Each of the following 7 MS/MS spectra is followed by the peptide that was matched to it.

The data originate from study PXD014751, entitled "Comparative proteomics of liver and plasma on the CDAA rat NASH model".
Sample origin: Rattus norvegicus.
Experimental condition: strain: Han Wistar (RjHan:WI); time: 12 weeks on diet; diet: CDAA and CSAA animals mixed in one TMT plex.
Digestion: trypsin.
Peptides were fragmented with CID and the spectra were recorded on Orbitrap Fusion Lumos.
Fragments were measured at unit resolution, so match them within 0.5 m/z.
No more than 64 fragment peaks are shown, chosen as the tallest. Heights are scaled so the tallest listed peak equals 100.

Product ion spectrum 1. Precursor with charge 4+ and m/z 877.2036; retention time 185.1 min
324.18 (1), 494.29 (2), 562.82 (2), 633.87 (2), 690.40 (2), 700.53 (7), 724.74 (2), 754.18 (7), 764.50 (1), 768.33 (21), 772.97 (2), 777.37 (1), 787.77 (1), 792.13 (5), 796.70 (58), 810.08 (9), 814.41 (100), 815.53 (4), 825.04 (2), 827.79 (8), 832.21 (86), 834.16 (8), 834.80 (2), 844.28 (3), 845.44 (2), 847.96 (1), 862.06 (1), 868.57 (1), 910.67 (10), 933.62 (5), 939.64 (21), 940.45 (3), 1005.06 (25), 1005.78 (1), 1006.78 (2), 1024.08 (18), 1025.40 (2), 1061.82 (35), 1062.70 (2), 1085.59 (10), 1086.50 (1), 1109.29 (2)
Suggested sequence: [+229.1629]-ESGYLHIQATK[+229.1629]PDTVGC[+57.0215]ALNDSPVGLAAY - highly likely
Theoretical neutral mass: 3504.7965 Da; Precursor error: -3.2 ppm; Bonds covered: 10 of 28; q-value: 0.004; Source protein: Epoxide hydrolase 1 (Ephx1, P07687); Protein positions: 296-324
Ion assignments: 690.40 y7, 844.28 b11++, 700.53 b15+++, 772.97 b17+++, 796.70 b18+++, 910.67 b21+++, 939.64 b22+++, 1005.06 b24+++, 1024.08 b25+++, 1061.82 b26+++, 1085.59 b27+++

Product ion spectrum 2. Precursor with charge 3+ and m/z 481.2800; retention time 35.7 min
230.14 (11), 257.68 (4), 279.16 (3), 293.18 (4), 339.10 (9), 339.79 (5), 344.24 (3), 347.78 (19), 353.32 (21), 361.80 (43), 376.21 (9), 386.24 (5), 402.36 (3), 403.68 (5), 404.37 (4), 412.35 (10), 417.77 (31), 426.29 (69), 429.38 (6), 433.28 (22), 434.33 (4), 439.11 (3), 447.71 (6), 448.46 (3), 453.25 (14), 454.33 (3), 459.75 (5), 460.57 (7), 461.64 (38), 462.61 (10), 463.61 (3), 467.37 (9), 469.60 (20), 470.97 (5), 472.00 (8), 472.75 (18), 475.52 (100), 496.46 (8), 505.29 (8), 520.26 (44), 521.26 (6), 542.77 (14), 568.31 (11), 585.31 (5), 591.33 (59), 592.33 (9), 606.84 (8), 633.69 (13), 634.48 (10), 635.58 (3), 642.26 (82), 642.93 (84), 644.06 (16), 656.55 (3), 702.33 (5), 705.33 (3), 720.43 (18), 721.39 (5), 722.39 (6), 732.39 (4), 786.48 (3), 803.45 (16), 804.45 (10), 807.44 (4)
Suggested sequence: [+229.1629]-RQAHEASGK[+229.1629] - almost certain
Theoretical neutral mass: 1440.8203 Da; Precursor error: -1.5 ppm; Bonds covered: 7 of 8; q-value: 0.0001; Source protein: Argininosuccinate lyase (Asl, P20673); Protein positions: 385-393
Ion assignments: 376.21 y1, 433.28 y2, 520.26 y3, 591.33 y4, 720.43 y5, 429.38 y6++, 386.24 b1, 585.31 b3, 722.39 b4, 361.80 b4++, 426.29 b5++, 461.64 b6++, 505.29 b7++, 568.31 b3-NH3, 496.46 b7-H2O++ or b2-H2O, 475.52 precursor-H2O+++, 434.33 y2 isotope, 521.26 y3 isotope, 592.33 y4 isotope, 721.39 y5 isotope

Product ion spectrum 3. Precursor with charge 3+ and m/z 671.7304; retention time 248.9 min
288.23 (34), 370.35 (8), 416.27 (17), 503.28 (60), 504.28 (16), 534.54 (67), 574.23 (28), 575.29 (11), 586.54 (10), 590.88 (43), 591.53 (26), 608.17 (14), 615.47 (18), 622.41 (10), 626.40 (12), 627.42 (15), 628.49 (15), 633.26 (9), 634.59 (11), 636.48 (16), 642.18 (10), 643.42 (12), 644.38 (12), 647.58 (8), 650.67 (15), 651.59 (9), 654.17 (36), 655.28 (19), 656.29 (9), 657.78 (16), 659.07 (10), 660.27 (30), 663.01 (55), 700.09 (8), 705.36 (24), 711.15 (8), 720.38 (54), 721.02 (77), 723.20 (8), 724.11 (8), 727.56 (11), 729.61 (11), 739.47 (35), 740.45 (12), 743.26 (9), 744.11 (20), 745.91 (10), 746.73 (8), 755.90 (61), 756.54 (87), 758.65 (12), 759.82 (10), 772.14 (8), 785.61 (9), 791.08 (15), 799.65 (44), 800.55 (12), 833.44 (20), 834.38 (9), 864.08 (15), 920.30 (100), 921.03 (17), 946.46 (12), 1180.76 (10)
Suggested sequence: [+229.1629]-SPVLISQLIQMASQLR - almost certain
Theoretical neutral mass: 2012.1655 Da; Precursor error: +1.9 ppm; Bonds covered: 10 of 15; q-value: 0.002
Ion assignments: 288.23 y2, 416.27 y3, 503.28 y4, 574.23 y5, 705.36 y6, 833.44 y7, 946.46 y8, 626.40 b4, 739.47 b5, 534.54 b8++, 1180.76 b9, 590.88 b9++, 720.38 b11++, 755.90 b12++, 799.65 b13++, 920.30 b15++, 504.28 y4 isotope, 575.29 y5 isotope, 740.45 b5 isotope, 834.38 y7 isotope

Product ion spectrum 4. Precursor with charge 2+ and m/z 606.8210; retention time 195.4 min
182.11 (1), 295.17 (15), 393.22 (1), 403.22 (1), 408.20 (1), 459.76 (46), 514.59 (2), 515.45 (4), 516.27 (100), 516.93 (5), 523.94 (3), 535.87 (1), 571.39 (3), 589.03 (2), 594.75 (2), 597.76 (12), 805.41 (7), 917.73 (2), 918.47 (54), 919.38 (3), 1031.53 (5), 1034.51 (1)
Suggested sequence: [+229.1629]-M[+15.9949]AEDLILY - highly likely
Theoretical neutral mass: 1211.6311 Da; Precursor error: -3.0 ppm; Bonds covered: 3 of 7; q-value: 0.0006; Source protein: Argininosuccinate lyase (Asl, P20673); Protein positions: 256-263
Ion assignments: 182.11 y1, 295.17 y2, 408.20 y3, 805.41 b5, 918.47 b6, 1031.53 b7, 597.76 precursor-H2O++, 919.38 b6 isotope

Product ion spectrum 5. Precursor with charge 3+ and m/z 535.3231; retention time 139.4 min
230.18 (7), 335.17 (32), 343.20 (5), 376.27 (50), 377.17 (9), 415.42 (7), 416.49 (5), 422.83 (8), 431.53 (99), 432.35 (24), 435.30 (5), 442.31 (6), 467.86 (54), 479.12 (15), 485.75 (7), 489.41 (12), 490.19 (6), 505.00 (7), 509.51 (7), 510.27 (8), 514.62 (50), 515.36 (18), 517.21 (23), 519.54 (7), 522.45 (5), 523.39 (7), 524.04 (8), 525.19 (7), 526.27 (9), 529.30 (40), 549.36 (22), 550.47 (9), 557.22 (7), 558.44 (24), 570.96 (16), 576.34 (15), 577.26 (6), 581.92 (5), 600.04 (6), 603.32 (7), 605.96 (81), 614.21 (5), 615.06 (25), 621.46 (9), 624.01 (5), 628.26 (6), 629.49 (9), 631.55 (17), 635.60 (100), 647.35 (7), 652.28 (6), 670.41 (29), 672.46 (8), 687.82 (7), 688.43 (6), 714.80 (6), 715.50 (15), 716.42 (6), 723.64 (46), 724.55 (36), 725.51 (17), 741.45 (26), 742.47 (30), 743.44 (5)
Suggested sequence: [+229.1629]-QVVC[+57.0215]LQASLK[+229.1629] - highly likely
Theoretical neutral mass: 1602.9533 Da; Precursor error: -3.6 ppm; Bonds covered: 5 of 9; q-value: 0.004; Source protein: Bile acid-CoA:amino acid N-acyltransferase (Baat, Q63276); Protein positions: 28-37
Ion assignments: 376.27 y1, 489.41 y2, 576.34 y3, 647.35 y4, 624.01 y9++, 479.12 b6++, 514.62 b7++, 629.49 y4-H2O, 549.36 b8-H2O++, 605.96 b9-H2O++, 558.44 b8++ or y3-H2O, 615.06 b9++ or y9-H2O++, 529.30 precursor-H2O+++, 377.17 y1 isotope, 577.26 y3 isotope

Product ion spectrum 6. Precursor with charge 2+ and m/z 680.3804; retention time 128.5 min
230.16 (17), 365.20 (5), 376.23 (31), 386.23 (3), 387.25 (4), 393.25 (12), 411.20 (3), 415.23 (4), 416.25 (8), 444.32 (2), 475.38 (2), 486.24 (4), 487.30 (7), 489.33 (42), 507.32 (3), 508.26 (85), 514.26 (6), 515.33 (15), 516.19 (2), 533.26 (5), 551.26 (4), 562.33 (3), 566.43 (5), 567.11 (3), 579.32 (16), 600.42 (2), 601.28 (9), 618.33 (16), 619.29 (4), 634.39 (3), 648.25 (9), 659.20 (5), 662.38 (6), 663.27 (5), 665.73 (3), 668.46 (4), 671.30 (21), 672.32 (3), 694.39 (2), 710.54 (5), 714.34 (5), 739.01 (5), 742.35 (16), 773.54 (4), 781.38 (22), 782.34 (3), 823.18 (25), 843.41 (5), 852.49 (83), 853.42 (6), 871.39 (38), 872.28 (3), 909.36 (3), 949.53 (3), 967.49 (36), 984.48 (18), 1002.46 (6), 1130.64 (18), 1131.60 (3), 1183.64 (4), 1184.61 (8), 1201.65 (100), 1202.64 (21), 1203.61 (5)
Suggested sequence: [+229.1629]-YDAYELK[+229.1629] - almost certain
Theoretical neutral mass: 1358.7488 Da; Precursor error: -1.8 ppm; Bonds covered: 6 of 6; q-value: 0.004; Source protein: Annexin A5 (Anxa5, P14668); Protein positions: 89-95
Ion assignments: 376.23 y1, 489.33 y2, 618.33 y3, 781.38 y4, 852.49 y5, 967.49 y6, 393.25 b1, 508.26 b2, 579.32 b3, 742.35 b4, 871.39 b5, 984.48 b6, 600.42 y3-H2O, 601.28 y3-NH3, 949.53 y6-H2O, 365.20 a1, 551.26 a3, 714.34 a4, 843.41 a5, 671.30 precursor-H2O++, 619.29 y3 isotope, 782.34 y4 isotope, 872.28 b5 isotope

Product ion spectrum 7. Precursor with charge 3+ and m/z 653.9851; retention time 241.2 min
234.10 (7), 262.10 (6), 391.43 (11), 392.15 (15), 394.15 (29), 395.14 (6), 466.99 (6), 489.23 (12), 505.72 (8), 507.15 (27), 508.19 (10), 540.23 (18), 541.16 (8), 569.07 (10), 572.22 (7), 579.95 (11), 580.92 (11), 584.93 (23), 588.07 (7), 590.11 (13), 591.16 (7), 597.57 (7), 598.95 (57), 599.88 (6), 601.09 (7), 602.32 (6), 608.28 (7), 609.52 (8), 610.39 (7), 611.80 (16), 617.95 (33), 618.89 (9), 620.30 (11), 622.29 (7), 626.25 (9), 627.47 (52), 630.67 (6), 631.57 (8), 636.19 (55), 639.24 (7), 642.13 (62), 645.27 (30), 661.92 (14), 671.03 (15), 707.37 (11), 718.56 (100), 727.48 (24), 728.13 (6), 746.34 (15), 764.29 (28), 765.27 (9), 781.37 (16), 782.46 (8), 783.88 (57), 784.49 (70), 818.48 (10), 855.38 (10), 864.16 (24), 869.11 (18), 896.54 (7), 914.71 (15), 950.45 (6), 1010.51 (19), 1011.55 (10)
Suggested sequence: [+229.1629]-FYIQGGDWGSLIC[+57.0215]TN - highly likely
Theoretical neutral mass: 1958.9399 Da; Precursor error: -3.3 ppm; Bonds covered: 10 of 14; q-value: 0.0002; Source protein: Epoxide hydrolase 1 (Ephx1, P07687); Protein positions: 220-234
Ion assignments: 234.10 y2, 394.15 y3, 507.15 y4, 620.30 y5, 707.37 y6, 764.29 y7, 950.45 y8, 540.23 b2, 781.37 b4, 1010.51 b7, 505.72 b7++, 598.95 b8++, 627.47 b9++, 671.03 b10++, 727.48 b11++, 783.88 b12++, 864.16 b13++, 914.71 b14++, 661.92 b10-H2O++, 718.56 b11-H2O++, 395.14 y3 isotope, 508.19 y4 isotope, 541.16 b2 isotope, 765.27 y7 isotope, 782.46 b4 isotope, 1011.55 b7 isotope